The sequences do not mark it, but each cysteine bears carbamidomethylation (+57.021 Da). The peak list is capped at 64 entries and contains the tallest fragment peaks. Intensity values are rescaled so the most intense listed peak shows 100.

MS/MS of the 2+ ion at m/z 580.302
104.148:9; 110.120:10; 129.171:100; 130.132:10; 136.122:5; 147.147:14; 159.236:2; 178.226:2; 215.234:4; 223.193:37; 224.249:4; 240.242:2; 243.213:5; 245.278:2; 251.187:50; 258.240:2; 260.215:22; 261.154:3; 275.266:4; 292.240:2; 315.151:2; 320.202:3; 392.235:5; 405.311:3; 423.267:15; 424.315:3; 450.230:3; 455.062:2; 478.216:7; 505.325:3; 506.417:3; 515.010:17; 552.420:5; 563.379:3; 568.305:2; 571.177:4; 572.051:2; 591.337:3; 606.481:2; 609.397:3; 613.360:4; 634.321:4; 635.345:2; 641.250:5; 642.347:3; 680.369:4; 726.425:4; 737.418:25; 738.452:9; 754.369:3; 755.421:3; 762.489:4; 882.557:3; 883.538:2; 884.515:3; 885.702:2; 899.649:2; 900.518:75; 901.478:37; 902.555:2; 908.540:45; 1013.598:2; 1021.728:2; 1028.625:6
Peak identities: y3 423.267; y5 680.369
Putative peptide: MKYGAWYLK
Posterior probability: 85%
Runners-up: none found
Modifications: none; Theoretical neutral mass: 1158.5896 Da; Backbone bonds with an ion: 2 of 8; Order taken from the database: M1-G4, A5-W6, Y7-K9

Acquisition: Fragmentation by HCD. Source: synthetic peptides.